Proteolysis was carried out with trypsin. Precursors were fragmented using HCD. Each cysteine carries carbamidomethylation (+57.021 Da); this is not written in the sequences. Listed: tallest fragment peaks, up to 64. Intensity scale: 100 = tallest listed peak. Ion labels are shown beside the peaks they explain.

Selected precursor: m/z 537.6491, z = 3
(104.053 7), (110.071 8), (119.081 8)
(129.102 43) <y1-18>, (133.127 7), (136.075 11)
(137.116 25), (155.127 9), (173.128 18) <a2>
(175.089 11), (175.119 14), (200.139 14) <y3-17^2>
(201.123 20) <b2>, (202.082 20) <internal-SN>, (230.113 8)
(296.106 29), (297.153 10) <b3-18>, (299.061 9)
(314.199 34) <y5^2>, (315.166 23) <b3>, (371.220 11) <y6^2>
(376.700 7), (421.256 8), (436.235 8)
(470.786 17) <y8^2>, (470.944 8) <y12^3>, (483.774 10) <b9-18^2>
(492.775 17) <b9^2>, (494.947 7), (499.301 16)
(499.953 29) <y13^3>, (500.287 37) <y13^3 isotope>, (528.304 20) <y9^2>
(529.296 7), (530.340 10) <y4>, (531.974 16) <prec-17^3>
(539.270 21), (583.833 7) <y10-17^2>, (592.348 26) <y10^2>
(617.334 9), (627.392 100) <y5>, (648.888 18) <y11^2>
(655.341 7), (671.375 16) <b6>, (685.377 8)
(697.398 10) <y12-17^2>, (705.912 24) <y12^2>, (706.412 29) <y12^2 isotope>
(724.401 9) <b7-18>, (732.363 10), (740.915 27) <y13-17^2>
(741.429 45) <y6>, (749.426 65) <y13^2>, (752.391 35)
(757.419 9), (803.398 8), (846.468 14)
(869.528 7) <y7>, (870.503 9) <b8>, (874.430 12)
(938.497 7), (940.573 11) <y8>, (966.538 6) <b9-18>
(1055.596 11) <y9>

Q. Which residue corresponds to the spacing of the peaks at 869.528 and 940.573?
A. The spacing of 71.045 matches alanine (A), whose residue mass is 71.037.

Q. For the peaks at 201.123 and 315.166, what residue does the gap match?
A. Taking the difference yields 114.043, in agreement with asparagine (N), residue mass 114.043.

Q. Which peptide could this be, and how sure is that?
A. ISNLKDAKNPNLRK
Confidence: 0.99